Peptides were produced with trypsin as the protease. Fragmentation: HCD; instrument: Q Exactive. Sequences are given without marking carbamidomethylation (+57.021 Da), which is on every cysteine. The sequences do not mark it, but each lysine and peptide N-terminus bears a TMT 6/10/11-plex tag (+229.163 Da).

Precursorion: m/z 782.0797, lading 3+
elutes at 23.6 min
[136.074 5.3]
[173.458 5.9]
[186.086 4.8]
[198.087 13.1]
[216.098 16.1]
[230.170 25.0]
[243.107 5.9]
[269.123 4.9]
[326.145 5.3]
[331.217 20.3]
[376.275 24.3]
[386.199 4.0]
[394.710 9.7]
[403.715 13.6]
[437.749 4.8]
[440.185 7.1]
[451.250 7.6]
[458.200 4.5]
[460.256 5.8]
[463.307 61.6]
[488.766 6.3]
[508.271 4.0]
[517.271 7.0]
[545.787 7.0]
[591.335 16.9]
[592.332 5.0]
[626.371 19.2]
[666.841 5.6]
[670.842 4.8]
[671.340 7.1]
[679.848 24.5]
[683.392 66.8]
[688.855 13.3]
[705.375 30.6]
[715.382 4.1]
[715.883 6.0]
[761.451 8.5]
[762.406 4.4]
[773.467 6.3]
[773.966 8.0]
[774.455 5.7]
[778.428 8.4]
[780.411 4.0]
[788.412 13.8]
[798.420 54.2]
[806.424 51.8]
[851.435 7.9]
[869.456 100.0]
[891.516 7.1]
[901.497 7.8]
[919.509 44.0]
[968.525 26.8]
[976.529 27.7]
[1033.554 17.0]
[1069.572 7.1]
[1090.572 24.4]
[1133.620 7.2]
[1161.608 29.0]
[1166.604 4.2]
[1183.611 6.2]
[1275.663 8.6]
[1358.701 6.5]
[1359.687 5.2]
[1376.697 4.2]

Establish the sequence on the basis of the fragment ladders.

A neutral mass of 2343.217 Da follows from the precursor at m/z 782.0797 with charge 3+.

The y ladder begins at 19.018 (water plus a proton) and is read from the C-terminus:
y1 376.275: +357.257 = K(+229.16)
y2 463.307: +87.032 = S
y3 626.371: +163.064 = Y
y4 683.392: +57.021 = G
y5 798.420: +115.028 = D
y6 869.456: +71.036 = A
y7 968.525: +99.069 = V
y8 1069.572: +101.047 = T
y9 1183.611: +114.039 = N
Taking the last y ion from MH+ leaves 1160.61 = a stretch that the mass alone does not identify

Beginning at a proton (1.007), read the b ions from the N-terminus:
b1 331.217: +330.210 = T with the terminal +229.16
b3 591.335: +260.118 = perhaps L/I + M(+15.99), or P + Y (order unknown)
b4 705.375: +114.040 = N
b5 806.424: +101.049 = T
b6 919.509: +113.085 = L/I
b7 976.529: +57.020 = G
b8 1033.554: +57.025 = G
b9 1090.572: +57.018 = G
b10 1161.608: +71.036 = A
b11 1275.663: +114.055 = N
b12 1376.697: +101.034 = T

So far the sequence reads T(260.118 Da)NTLGGGANTVADGYSK, with masses in place of the unread parts. L is written for L/I.

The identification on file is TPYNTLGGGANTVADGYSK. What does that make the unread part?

PY accounts for the 260.118 gap (calc. 260.116).
Total: 2343.211 Da calculated, 2343.217 Da from the precursor.

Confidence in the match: 0.99
Ion assignments: [(869.456, "y6"), (683.392, "y4"), (463.307, "y2"), (798.420, "y5"), (806.424, "b5"), (919.509, "b6"), (705.375, "b4"), (1161.608, "b10"), (976.529, "b7"), (968.525, "y7"), (230.170, "intact tag"), (1090.572, "b9"), (376.275, "y1"), (331.217, "b1"), (626.371, "y3"), (1033.554, "b8"), (591.335, "b3"), (216.098, "int. NT"), (788.412, "b5-H2O"), (198.087, "int. NT-H2O"), (1275.663, "b11"), (778.428, "a5"), (901.497, "b6-H2O"), (1133.620, "a10"), (1069.572, "y8"), (891.516, "a6"), (1358.701, "b12-H2O"), (1183.611, "y9"), (243.107, "int. GAN"), (136.074, "immonium Y"), (186.086, "int. AN"), (1376.697, "b12"), (780.411, "y5-H2O")]